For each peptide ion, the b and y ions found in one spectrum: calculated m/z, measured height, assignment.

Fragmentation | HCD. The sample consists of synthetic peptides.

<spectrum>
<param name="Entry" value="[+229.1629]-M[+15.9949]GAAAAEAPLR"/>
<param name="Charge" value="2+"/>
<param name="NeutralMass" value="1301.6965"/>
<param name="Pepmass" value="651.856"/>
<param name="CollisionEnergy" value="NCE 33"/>
<mz_values>175.119 377.206 385.256 456.293 505.264 576.301 647.338 656.373 718.376 727.410 798.447 847.418 869.484 918.455 926.505</mz_values>
<intensity_values>41 16 13 100 4 7 11 11 7 8 11 30 10 18 36</intensity_values>
<ann>"y1+" "b1+" "y3+" "y4+" "b3+" "b4+" "b5+" "y6+" "b6+" "y7+" "y8+" "b7+" "y9+" "b8+" "y10+"</ann>
</spectrum>

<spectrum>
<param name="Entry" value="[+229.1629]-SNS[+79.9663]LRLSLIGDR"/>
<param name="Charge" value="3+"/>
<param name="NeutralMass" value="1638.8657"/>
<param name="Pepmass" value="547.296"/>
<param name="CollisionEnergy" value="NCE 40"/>
<mz_values>175.119 290.146 317.202 347.167 431.245 460.251 465.280 521.822 573.336 660.367 675.871 773.452</mz_values>
<intensity_values>100 3 14 16 12 25 9 33 14 30 4 29</intensity_values>
<ann>"y1+" "y2+" "b1+" "y3+" "b2+" "y4+" "y8++" "y9++" "y5+" "y6+" "b10++" "y7+"</ann>
</spectrum>

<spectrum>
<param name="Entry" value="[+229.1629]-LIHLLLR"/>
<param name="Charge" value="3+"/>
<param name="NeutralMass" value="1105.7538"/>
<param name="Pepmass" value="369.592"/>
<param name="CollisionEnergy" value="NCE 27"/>
<mz_values>175.119 257.689 288.203 297.202 326.219 343.254 353.744 382.761 401.287 410.286 456.338 514.371 593.397 651.430</mz_values>
<intensity_values>18 3 20 62 18 32 12 2 74 3 100 74 32 5</intensity_values>
<ann>"y1+" "y4++" "y2+" "b3++" "y5++" "b1+" "b4++" "y6++" "y3+" "b5++" "b2+" "y4+" "b3+" "y5+"</ann>
</spectrum>

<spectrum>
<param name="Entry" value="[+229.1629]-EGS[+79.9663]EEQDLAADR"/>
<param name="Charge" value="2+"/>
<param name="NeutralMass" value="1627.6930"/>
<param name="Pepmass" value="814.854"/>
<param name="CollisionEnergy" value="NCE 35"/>
<mz_values>175.119 290.146 359.213 361.183 416.234 432.220 545.304 660.331 788.390 841.318 917.432 1046.475 1084.403 1197.487 1339.562</mz_values>
<intensity_values>94 8 29 9 14 13 100 9 15 4 10 14 11 2 2</intensity_values>
<ann>"y1+" "y2+" "b1+" "y3+" "b2+" "y4+" "y5+" "y6+" "y7+" "b5+" "y8+" "y9+" "b7+" "b8+" "b10+"</ann>
</spectrum>

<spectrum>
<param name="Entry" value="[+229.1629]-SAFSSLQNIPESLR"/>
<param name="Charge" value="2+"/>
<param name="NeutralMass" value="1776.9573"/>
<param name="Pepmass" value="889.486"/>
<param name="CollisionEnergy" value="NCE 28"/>
<mz_values>175.119 317.202 375.235 388.239 535.308 601.330 622.340 709.372 714.414 822.456 828.457 950.514 956.516 1064.557 1069.600 1156.632 1177.641 1243.664 1390.733 1403.737 1461.770</mz_values>
<intensity_values>29 30 44 44 42 100 22 15 11 20 13 19 18 39 20 20 89 37 22 21 21</intensity_values>
<ann>"y1+" "b1+" "y3+" "b2+" "b3+" "y5+" "b4+" "b5+" "y6+" "b6+" "y7+" "b7+" "y8+" "b8+" "y9+" "y10+" "b9+" "y11+" "y12+" "b11+" "y13+"</ann>
</spectrum>

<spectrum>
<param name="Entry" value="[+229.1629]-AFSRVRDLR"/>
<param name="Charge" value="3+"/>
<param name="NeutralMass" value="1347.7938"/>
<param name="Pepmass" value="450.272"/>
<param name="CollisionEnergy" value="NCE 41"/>
<mz_values>175.119 202.119 288.203 301.207 329.703 346.208 403.230 448.276 473.793 531.306 535.308 559.331 790.477</mz_values>
<intensity_values>46 1 100 14 2 7 8 13 7 2 6 1 4</intensity_values>
<ann>"y1+" "y3++" "y2+" "b1+" "y5++" "b4++" "y3+" "b2+" "b6++" "b7++" "b3+" "y4+" "b5+"</ann>
</spectrum>